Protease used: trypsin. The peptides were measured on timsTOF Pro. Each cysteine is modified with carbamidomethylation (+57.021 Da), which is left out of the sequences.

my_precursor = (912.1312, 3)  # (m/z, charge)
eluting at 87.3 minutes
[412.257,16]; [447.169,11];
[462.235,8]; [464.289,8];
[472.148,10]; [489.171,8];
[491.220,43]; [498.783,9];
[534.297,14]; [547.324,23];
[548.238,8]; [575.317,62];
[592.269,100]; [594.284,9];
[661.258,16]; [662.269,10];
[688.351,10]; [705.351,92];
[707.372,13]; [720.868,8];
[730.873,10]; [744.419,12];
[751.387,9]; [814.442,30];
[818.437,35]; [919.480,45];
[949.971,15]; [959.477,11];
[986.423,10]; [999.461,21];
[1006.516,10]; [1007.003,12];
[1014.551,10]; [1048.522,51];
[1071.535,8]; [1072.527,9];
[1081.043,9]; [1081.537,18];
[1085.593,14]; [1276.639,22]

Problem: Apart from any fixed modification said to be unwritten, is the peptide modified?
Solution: None.

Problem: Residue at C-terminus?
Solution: Arginine, symbol R.

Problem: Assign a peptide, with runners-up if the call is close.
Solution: VAIQYPAAVTACNVDLETLITDSNR
Match probability: 99%
Other possibilities: none

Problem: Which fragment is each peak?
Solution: y5 592.269, y6 705.351, b5 575.317, y9 1048.522, y8 919.480, y4 491.220, y7 818.437, b8 814.442, a5 547.324, y11 1276.639, b4 412.257, b11 1085.593, b10 1014.551, y12++ 688.351, y20-H2O++ 1071.535, internal CNVD 489.171

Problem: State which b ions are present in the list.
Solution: b4, b5, b8, b10 and b11.

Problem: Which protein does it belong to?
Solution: Coatomer subunit gamma (EDS130_LOCUS15192, A0A814HAJ5, Adineta ricciae), residues 320 to 344; number of other genes with the same peptide: 11.

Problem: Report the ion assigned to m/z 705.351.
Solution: The peak at m/z 705.351 is y6: the last 6 residues (ITDSNR), charge 1+.